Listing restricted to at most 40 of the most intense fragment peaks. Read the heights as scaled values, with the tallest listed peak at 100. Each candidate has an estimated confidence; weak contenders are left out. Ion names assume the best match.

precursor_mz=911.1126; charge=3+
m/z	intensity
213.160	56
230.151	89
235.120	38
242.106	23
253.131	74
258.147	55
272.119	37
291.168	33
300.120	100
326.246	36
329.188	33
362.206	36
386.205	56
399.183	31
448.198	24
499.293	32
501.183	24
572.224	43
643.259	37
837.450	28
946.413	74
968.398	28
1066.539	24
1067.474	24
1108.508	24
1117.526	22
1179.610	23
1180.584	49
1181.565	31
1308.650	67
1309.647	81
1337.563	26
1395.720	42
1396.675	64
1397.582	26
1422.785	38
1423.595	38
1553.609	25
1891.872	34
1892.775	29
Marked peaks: 230.151 (a2) | 258.147 (b2) | 326.246 (internal-IIV) | 329.188 (b3) | 386.205 (b4) | 499.293 (b5) | 946.413 (y17++) | 1108.508 (y20-NH3++) | 1337.563 (y12) | 1553.609 (y14)
Candidate: (cam)-TVAGIIVEPIQSEGGDNHASDDFFR
Assignment confidence: 0.30
Precursor neutral mass: 2730.316 Da

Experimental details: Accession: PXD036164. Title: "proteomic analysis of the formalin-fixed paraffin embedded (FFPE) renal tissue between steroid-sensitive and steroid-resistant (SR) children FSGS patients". In terms of species, the sample is from Homo sapiens. The sample: material: kidney biopsy, formalin-fixed paraffin-embedded; clinical group: focal segmental glomerulosclerosis (children). Cleavage enzyme: trypsin. Setup: Q Exactive HF, HCD.